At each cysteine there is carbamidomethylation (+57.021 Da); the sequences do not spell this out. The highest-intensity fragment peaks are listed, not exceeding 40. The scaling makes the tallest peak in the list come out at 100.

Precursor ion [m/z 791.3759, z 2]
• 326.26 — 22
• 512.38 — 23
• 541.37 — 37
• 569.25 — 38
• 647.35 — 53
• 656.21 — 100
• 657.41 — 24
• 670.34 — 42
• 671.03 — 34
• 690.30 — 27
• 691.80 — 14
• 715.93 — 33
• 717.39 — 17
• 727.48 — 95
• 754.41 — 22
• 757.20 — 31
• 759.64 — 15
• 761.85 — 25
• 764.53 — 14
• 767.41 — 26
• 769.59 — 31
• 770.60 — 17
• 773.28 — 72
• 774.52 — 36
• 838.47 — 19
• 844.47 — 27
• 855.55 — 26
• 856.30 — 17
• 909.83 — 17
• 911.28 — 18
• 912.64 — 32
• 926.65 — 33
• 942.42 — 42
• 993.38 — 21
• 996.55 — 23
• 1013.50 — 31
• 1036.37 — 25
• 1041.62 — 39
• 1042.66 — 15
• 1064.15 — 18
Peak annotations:
- y3, 326.26
- y5, 512.38
- y6, 569.25
- y7, 656.21
- y8, 727.48
- y10, 912.64
- y11, 1041.62
- b5, 541.37
- b6, 670.34
- b8, 855.55
- b9, 926.65
- b10, 1013.50
- b7-NH3, 767.41
- b8-NH3, 838.47
- b10-NH3, 996.55
- y11 M+1, 1042.66
Suggested sequence: ALQDLENAASGDAAVH - 90%
Modified residues: none; Molecular formula: C65H104N20O26; Calculated mass: 1580.7431 Da; Protein: Regulation of nuclear pre-mRNA domain-containing protein 1A (RPRD1A, Q96P16); Organism: Homo sapiens; Observed mass: 1580.737 Da; Cleavage: one end was not made by the enzyme

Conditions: Species: Homo sapiens. Conditions of this sample: strain: HEK293T; material: nucleosome/chromatin fraction; extract: affinity purification. The peptides result from digestion with trypsin. Expect fragment mass errors of up to 0.5 m/z.